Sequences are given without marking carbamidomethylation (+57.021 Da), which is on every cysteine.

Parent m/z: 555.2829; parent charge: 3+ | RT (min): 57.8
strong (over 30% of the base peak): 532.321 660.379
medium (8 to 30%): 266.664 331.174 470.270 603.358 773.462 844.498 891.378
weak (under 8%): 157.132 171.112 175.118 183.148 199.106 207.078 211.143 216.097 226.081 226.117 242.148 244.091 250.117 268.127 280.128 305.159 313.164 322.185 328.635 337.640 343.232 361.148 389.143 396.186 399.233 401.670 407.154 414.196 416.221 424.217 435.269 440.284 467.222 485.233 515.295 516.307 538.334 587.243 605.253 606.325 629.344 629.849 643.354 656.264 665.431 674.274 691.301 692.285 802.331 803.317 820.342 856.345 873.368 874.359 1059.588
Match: ENYPTSQAIGAPLFR, confident
Modifications: none
Molecular formula: C75H114N20O23
Measured neutral mass: 1662.827 Da
Stretches of unproven order: E1-N2, P4-T5
Identified fragments: 175.118 [y1+]; 322.185 [y2+]; 435.269 [y3+]; 532.321 [y4+]; 266.664 [y4++]; 603.358 [y5+]; 660.379 [y6+]; 773.462 [y7+]; 844.498 [y8+]; 1059.588 [y10+]; 629.344 [y12++]; 244.091 [b2+]; 407.154 [b3+]; 605.253 [b5+]; 692.285 [b6+]; 820.342 [b7+]; 891.378 [b8+]; 305.159 [y2-NH3+]; 515.295 [y4-NH3+]; 643.354 [y6-NH3+]; 226.081 [b2-H2O+]; 389.143 [b3-H2O+]; 587.243 [b5-H2O+]; 674.274 [b6-H2O+]; 802.331 [b7-H2O+]; 803.317 [b7-NH3+]; 873.368 [b8-H2O+]; 874.359 [b8-NH3+]; 216.097 [a2+]; 171.112 [int. IG]; 183.148 [int. PL-CO]; 199.106 [int. PT]; 211.143 [int. PL]; 226.117 [int. GAP]; 242.148 [int. AIG]; 414.196 [int. PTSQ]; 485.233 [int. PTSQA]; 629.849 [y12++ isotope]

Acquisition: The proteins were cleaved with trypsin. Spectra were recorded on Orbitrap Fusion Lumos using HCD fragmentation.